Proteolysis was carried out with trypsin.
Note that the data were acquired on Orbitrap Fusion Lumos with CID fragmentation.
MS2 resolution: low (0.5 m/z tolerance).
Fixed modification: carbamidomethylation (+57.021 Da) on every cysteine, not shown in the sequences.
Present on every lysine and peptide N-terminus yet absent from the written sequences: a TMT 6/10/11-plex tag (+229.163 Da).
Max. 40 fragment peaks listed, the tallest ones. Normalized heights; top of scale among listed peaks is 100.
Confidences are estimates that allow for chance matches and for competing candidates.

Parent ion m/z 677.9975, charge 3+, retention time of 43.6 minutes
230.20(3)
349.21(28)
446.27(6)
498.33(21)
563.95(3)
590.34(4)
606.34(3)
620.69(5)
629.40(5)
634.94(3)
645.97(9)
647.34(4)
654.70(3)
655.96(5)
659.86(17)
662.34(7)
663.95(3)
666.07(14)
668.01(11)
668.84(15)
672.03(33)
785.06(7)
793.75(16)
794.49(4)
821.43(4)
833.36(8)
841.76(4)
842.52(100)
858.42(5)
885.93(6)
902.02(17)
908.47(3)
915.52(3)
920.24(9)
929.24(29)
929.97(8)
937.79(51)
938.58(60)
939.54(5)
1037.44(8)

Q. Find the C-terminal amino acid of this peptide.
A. It is arginine (R).

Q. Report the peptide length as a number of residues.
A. A total of 16 residues.

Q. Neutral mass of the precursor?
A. 2030.971 Da = 3 × (m/z − 1.00728).

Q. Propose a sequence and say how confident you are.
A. SEGSSSGSESSKDSSR
ID confidence: very strong

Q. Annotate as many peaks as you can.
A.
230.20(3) ?
349.21(28) y3+
446.27(6) ?
498.33(21) y7++
563.95(3) ?
590.34(4) b4+
606.34(3) ?
620.69(5) ?
629.40(5) ?
634.94(3) y10++
645.97(9) ?
647.34(4) ?
654.70(3) ?
655.96(5) ?
659.86(17) ?
662.34(7) ?
663.95(3) ?
666.07(14) ?
668.01(11) ?
668.84(15) ?
672.03(33) p-H2O+++
785.06(7) ?
793.75(16) y14++
794.49(4) ?
821.43(4) ?
833.36(8) ?
841.76(4) ?
842.52(100) b13++
858.42(5) y15++
885.93(6) b14++
902.02(17) ?
908.47(3) ?
915.52(3) ?
920.24(9) ?
929.24(29) b15++
929.97(8) ?
937.79(51) ?
938.58(60) ?
939.54(5) ?
1037.44(8) b9+

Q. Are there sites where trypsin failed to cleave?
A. 1 skipped, after K12.